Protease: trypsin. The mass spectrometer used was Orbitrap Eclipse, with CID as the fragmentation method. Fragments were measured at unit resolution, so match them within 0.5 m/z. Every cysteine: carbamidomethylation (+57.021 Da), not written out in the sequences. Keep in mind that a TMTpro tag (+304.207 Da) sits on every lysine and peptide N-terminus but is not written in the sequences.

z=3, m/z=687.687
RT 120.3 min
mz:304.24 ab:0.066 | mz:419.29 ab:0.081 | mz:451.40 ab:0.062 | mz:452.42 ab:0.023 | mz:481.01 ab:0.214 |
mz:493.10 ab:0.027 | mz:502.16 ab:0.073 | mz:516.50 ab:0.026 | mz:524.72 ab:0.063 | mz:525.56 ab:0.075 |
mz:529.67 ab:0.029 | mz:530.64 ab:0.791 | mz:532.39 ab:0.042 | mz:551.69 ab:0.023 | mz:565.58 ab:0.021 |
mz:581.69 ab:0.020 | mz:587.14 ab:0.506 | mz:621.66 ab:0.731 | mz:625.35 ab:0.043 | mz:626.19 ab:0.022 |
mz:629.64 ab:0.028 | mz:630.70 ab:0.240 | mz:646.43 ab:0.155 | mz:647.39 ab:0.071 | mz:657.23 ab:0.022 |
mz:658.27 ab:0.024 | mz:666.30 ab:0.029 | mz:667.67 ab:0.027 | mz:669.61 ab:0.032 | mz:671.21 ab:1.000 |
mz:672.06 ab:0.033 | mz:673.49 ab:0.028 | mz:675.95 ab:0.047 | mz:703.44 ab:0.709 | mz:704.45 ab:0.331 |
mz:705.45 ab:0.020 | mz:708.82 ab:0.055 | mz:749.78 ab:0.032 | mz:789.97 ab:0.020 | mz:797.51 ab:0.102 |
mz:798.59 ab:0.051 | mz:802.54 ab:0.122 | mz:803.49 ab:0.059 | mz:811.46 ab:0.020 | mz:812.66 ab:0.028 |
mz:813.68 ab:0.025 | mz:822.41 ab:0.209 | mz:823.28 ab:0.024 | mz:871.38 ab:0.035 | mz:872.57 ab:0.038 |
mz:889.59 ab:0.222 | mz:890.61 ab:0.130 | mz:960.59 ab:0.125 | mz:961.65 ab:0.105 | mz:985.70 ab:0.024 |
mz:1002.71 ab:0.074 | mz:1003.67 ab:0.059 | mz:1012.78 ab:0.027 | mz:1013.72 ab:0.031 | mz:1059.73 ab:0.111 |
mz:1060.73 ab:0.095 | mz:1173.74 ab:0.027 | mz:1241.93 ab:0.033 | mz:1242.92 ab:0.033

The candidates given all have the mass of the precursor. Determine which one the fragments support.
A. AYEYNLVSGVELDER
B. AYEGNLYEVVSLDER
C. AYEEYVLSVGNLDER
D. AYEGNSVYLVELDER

Option C. b and y ion matches: 6 for A, 3 for B, 13 for C and 3 for D.

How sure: 99%
Peaks accounted for: b9-H2O(2+) 671.21; b6(2+) 530.64; b8-H2O(2+) 621.66; y6 703.44; b7(2+) 587.14; y6 isotope 704.45; b8(2+) 630.70; y8 889.59; b5(2+) 481.01; b12(2+) 822.41; y5 646.43; y8 isotope 890.61; b5 960.59; y7 802.54; b6 1059.73; b4 797.51; b6 isotope 1060.73; y3 419.29; y9 1002.71; y5 isotope 647.39; y2 304.24; y9 isotope 1003.67; y7 isotope 803.49; b4 isotope 798.59; y4 532.39; y8-NH3 872.57